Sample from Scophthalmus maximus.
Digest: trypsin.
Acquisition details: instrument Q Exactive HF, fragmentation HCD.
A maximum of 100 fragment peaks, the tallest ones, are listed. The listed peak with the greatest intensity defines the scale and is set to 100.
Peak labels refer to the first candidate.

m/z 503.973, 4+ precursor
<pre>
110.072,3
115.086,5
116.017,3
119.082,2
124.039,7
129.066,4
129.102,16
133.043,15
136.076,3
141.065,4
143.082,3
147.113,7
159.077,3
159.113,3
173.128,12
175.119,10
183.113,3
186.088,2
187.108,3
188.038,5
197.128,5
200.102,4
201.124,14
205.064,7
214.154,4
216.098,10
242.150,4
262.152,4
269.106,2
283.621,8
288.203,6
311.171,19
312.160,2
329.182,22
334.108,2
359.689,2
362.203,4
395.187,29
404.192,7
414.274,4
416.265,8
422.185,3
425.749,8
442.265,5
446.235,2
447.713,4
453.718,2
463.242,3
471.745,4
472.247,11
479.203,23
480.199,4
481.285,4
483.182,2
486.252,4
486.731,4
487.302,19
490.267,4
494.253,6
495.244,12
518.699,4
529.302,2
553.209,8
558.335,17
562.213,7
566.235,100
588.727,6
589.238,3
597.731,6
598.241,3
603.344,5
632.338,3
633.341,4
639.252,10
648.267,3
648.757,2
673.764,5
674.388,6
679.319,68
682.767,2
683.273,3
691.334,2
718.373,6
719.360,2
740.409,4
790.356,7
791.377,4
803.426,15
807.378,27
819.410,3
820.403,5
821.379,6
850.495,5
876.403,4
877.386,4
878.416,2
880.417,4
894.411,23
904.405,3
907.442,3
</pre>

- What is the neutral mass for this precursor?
  First m/z − 1.00728, then × 4: 2011.863 Da.

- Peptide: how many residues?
  Length: 19 residues.

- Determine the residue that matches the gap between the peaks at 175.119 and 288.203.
  Gap of 113.084 observed, consistent with residue mass 113.084 for leucine or isoleucine (L/I).

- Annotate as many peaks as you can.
  110.07,H immonium
115.09,a2
133.04,C(cam) immonium
143.08,b2
175.12,y1
288.20,y2
359.69,y6 2+
416.27,y3
483.18,b9 2+
487.30,y4
518.70,b10 2+
553.21,b11-H2O 2+
558.34,y5
562.21,b11 2+
588.73,b12-H2O 2+
597.73,b12 2+
598.24,b6
639.25,b13-H2O 2+
648.27,b13 2+
718.37,y6
819.41,y7

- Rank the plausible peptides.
    AATC[Carbamidomethyl]GHDHDASATC[Carbamidomethyl]AAQLR, confident, 99%
Probably mixed in: LSQISGC[Carbamidomethyl]SR, 2+, precursor 504.25. Ions: b2 201.12, y2 262.15, b3 329.18, y3 422.19, b4 442.27, y4 479.20, b5 529.30, y5 566.24, y6 679.32, y7 807.38, y8 894.41